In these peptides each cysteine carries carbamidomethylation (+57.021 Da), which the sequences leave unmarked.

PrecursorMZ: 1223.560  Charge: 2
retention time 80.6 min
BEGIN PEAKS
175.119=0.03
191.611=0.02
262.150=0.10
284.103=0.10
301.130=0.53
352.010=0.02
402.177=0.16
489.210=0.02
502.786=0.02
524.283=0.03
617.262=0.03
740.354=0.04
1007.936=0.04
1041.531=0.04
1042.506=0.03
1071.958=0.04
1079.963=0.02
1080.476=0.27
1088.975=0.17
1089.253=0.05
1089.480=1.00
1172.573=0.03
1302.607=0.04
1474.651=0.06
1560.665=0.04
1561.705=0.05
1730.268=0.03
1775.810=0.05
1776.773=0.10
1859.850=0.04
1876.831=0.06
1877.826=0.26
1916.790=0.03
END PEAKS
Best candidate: LRYHTSQSGDEMTSLSEYVSR
Probability: 90%
Alternative assignments: none close
Modifications: none; Share of listed intensity explained: 33%; Protein: Heat shock protein HSP 90-beta (HSP90AB1, P08238); Residues the ladder does not order: L1-R2, Y3-H4, S6-Q7, S8-E11, T13-L15, S16-E17, Y18-V19
Peaks accounted for: y19-NH3 2+ = 1080.48, y19 2+ = 1088.98, internal YHT = 402.18, b16-NH3 = 1776.77, y2 = 262.15, y17 = 1876.83, y16 = 1775.81, y14 = 1560.67, y9 = 1041.53, y6 = 740.35, y10 = 1172.57, y1 = 175.12, y4 = 524.28, y19-H2O 2+ = 1079.96, internal YHTS = 489.21

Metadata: Material from Homo sapiens was analysed. Conditions of this sample: strain: K562; material: cultured cells; fraction: SCX fraction 3; method: Q Exactive, label-free. The peptide ions were fragmented by HCD.